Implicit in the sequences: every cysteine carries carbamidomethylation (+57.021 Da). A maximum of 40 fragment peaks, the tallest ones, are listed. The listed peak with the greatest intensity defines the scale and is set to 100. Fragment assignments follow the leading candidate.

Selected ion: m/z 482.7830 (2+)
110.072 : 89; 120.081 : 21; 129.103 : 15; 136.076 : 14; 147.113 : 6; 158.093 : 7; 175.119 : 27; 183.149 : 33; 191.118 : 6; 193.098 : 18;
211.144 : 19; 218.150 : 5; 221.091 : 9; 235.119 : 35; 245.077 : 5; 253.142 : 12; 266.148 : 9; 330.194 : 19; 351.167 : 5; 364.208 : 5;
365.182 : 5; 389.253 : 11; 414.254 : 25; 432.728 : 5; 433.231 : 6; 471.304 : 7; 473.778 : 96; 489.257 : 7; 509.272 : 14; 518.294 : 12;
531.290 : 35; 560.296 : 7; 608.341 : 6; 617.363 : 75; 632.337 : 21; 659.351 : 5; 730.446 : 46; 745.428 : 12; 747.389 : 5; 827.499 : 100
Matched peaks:
110.072,imm H
158.093,y1-NH3
175.119,y1
183.149,internal PI-CO
211.144,internal PI
235.119,b2
330.194,b3-H2O
389.253,y3
414.254,y7^2+
473.778,p-H2O^2+
518.294,y4
617.363,y5
659.351,b6-H2O
730.446,y6
827.499,y7
Peptide candidates:
  HPIVETLR, 99%
PTMs: none
Calculated mass: 963.5502 Da
Explained intensity: 70%
Protein: Heat shock protein HSP 90-beta (HSP90AB1, P08238)

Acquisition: This one is from Homo sapiens. Precursor fragmentation: HCD.